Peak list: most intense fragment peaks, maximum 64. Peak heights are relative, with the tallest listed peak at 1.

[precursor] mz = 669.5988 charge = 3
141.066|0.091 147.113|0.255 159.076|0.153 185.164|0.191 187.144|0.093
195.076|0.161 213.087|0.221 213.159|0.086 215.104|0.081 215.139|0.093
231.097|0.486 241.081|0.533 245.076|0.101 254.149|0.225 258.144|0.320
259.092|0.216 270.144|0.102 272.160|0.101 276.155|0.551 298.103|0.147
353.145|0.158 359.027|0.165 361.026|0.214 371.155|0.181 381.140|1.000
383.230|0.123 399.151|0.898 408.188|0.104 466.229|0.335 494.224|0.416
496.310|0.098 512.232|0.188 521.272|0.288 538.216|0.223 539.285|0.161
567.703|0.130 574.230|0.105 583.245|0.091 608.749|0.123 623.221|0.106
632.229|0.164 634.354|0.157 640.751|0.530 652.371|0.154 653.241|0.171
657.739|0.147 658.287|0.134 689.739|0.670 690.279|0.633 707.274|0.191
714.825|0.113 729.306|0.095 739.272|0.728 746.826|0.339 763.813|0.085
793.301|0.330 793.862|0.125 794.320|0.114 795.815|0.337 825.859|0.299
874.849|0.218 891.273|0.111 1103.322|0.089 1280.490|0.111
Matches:
- EEGTLVDEDKGT[+79.9663]DM[+15.9949]DEK	0.95
Mods: phosphorylation on T12 and oxidation on M14; Elemental formula: C76H124N19O40PS; Calculated monoisotopic mass: 2005.7711 Da; Error: +1.7 ppm; Share of listed intensity explained: 67%; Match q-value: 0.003; Measured neutral mass: 2005.775 Da; Residues the ladder does not order: G3-T4, D9-K10, G11-T12, M14-D15
What each peak is:
  141.066 int. GT-H2O
  147.113 y1
  159.076 int. GT
  185.164 int. LV-CO
  187.144 int. TL-CO
  213.159 int. LV
  215.104 int. VD
  215.139 int. TL
  231.097 a2
  241.081 b2-H2O
  245.076 int. DE
  254.149 int. GTL-H2O
  258.144 y2-H2O
  259.092 b2
  272.160 int. GTL
  276.155 y2
  298.103 b3-H2O
  399.151 b4-H2O
  512.232 b5-H2O
  538.216 y4
  567.703 y9(2+)
  623.221 y10-H2O(2+)
  632.229 y10(2+)
  640.751 y11-H3PO4(2+)
  653.241 y5
  657.739 y11-CH4SO(2+)
  689.739 y11(2+)
  690.279 y12-H3PO4(2+)
  707.274 y12-CH4SO(2+)
  739.272 y12(2+)
  746.826 y13-H3PO4(2+)
  763.813 y13-CH4SO(2+)
  793.301 y7-H3PO4
  795.815 y13(2+)
  825.859 y15-H3PO4(2+)
  874.849 y15(2+)
  891.273 y7
  1280.490 y11-H3PO4

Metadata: Species sampled: Arabidopsis thaliana. Digest: trypsin. How were the spectra acquired? On Q Exactive, using HCD.